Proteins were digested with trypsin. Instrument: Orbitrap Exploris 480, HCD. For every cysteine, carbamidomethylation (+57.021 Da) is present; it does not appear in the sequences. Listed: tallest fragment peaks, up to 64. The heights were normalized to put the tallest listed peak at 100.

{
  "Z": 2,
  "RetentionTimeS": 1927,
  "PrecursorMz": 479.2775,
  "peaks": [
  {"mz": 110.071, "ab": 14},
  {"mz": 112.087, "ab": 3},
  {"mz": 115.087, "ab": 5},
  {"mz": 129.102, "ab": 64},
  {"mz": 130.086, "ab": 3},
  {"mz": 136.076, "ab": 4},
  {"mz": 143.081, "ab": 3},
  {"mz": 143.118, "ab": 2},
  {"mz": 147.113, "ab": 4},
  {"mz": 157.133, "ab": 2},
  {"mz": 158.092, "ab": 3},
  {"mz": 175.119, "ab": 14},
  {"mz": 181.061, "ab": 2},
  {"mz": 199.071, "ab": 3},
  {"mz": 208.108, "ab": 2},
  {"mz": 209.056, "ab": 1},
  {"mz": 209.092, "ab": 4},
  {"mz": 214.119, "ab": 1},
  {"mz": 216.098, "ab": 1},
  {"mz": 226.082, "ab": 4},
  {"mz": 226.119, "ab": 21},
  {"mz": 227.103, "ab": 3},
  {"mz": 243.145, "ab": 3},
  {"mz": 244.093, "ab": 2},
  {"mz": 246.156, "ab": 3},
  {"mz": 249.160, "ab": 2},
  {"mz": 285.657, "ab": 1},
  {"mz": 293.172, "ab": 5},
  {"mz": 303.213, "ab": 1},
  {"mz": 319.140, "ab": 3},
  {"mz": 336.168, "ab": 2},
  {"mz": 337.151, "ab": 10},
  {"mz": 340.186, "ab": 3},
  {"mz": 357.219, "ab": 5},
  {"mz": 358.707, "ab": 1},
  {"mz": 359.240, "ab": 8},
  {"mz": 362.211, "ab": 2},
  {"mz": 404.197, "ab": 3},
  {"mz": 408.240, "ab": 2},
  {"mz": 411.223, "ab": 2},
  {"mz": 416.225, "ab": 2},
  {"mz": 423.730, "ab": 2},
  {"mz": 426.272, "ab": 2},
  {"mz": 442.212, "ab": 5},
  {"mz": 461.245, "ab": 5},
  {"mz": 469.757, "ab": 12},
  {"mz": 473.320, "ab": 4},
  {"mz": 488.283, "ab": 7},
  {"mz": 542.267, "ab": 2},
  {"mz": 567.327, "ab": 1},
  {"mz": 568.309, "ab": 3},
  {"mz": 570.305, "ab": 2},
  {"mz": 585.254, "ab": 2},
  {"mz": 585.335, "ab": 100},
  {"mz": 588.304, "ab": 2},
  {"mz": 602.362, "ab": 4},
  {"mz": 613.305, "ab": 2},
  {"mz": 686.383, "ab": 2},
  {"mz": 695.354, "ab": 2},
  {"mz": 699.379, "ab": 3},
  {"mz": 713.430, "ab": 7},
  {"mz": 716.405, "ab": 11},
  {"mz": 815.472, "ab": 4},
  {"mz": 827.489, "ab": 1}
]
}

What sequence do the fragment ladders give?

The precursor, m/z 479.2775 with charge state 2+, has neutral mass 956.540 Da.

The y-ion series, read from the C-terminus, with a start of 19.018 (water plus a proton):
y1 147.113: +128.095 = K
y2 303.213: +156.100 = R
y4 473.320: +170.107 = possibly A + V, or G + L/I (order not shown)
y5 602.362: +129.042 = E
y6 716.405: +114.043 = N
y7 815.472: +99.067 = V
The whole peptide (MH+) lies 142.08 above the last y ion, matching perhaps A + A

That gives [gap 142.08]VNE[gap 170.107]RK; these steps do not settle the rest.

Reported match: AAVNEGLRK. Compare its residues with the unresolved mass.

Gap 142.08 -> AA (142.074)
Gap 170.107 -> GL (170.106)
The peptide's calculated mass is 956.540 Da.

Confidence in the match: 99%
Fragment ions:
147.113 y1
303.213 y2
473.320 y4
602.362 y5
716.405 y6
358.707 y6++
815.472 y7
408.240 y7++
143.081 b2
129.102 y1-H2O
130.086 y1-NH3
585.335 y5-NH3
293.172 y5-NH3++
699.379 y6-NH3
115.087 a2
112.087 Imm-R-NH3